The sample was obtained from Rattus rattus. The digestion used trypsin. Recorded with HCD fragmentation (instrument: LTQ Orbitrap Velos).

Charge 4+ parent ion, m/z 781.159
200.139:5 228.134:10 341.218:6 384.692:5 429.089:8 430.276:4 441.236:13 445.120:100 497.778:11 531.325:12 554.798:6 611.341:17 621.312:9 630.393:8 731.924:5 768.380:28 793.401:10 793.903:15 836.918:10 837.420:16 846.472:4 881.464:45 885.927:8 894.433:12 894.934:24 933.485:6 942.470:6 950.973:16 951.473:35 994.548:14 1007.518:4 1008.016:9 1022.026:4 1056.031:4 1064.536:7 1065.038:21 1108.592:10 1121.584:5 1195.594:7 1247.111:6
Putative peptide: [+304.2054]-DGSGFLINLIDSPGHVDFSSEVTAALR [confident, 99%]
Modifications: an iTRAQ 8-plex tag on the N-terminus; Calculated mass: 3120.6034 Da; Explained intensity: 61%; Measured neutral mass: 3120.607 Da
Assigned peaks: [(881.464, "b6"), (951.473, "y18(2+)+i"), (768.380, "b5"), (894.934, "y17(2+)+i"), (950.973, "y18(2+)"), (837.420, "y16(2+)+i"), (793.903, "y15(2+)+i"), (994.548, "b7"), (531.325, "y5"), (894.433, "y17(2+)"), (228.134, "internal-IN"), (1108.592, "b8"), (836.918, "y16(2+)"), (793.401, "y15(2+)"), (621.312, "b4"), (885.927, "y17-17(2+)"), (630.393, "y6"), (1064.536, "y20(2+)"), (1195.594, "y11"), (942.470, "y18-17(2+)"), (933.485, "y9"), (341.218, "internal-LIN"), (200.139, "internal-IN-28"), (430.276, "y4"), (1056.031, "y20-17(2+)"), (1007.518, "y19(2+)"), (846.472, "y8")]